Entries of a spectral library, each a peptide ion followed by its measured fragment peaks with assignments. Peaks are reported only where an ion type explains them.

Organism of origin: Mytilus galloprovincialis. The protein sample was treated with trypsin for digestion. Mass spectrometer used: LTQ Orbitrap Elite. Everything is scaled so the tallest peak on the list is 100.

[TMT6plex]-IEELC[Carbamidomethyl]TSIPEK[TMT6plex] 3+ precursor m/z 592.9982
133.043 = 24 [Imm-C(cam)]
230.170 = 30 [whole tag]
343.253 = 11 [b_1]
376.275 = 38 [y_1]
472.294 = 17 [b_2]
505.319 = 29 [y_2]
601.338 = 100 [b_3]
602.372 = 89 [y_3]
686.425 = 10 [a_4]
714.421 = 45 [b_4]
846.452 = 17 [a_5]
874.447 = 14 [b_5]
Confidence: 0.99

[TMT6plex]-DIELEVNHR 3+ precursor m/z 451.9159
102.055 = 32 [Imm-E]
110.071 = 24 [Imm-H]
158.092 = 5 [y_1-NH3]
175.119 = 32 [y_1]
230.170 = 9 [whole tag]
252.109 = 10 [int(NH)]
295.151 = 14 [y_2-NH3]
312.178 = 12 [y_2]
345.197 = 77 [b_1]
409.195 = 14 [y_3-NH3]
426.221 = 29 [y_3]
430.286 = 32 [a_2]
458.281 = 59 [b_2]
525.290 = 30 [y_4]
559.329 = 27 [a_3]
587.324 = 100 [b_3]
636.322 = 9 [y_5-H2O]
637.304 = 5 [y_5-NH3]
654.332 = 27 [y_5]
672.412 = 10 [a_4]
700.408 = 17 [b_4]
767.414 = 6 [y_6]
829.448 = 7 [b_5]
Confidence: 0.99